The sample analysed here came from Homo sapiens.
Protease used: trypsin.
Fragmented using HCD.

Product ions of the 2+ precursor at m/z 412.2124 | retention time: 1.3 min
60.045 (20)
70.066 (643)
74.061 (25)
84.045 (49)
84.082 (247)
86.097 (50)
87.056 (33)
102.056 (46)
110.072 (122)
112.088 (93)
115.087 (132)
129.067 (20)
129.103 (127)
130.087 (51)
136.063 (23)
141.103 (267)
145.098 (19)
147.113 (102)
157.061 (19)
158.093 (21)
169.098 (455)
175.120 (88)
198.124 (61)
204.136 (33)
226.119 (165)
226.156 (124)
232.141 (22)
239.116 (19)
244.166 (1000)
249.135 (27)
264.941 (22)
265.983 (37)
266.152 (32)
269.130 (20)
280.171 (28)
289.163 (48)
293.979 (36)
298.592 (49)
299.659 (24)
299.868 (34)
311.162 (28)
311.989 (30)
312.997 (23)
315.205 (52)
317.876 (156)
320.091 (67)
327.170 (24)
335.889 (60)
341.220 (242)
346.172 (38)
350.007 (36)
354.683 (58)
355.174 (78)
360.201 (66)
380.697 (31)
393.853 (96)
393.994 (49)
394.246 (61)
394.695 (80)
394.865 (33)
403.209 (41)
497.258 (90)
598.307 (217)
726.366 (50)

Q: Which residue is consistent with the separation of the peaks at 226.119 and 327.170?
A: Observed difference: 101.051. Matching residue: threonine (T). Residue mass: 101.048.

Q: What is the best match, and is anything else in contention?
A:
- PQTHANR | 99%

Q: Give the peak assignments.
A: y1 175.120, y2 289.163, y3 360.201, y4 497.258, y4(2+) 249.135, y5 598.307, y5(2+) 299.659, y6 726.366, b2 226.119, b3 327.170, y1-NH3 158.093, y6-H2O(2+) 354.683, y6-NH3(2+) 355.174, a2 198.124, prec-H2O(2+) 403.209, Imm-P 70.066, Imm-T 74.061, Imm-Q-NH3 84.045, Imm-N 87.056, Imm-H 110.072, Imm-R-NH3 112.088

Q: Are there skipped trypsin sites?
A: There are none.

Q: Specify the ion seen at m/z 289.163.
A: The peak at m/z 289.163 is y2: the last 2 residues (NR), charge 1+.

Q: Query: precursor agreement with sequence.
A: A theoretical m/z of 412.2121 puts the error at +0.7 ppm.

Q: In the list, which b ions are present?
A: b2 and b3.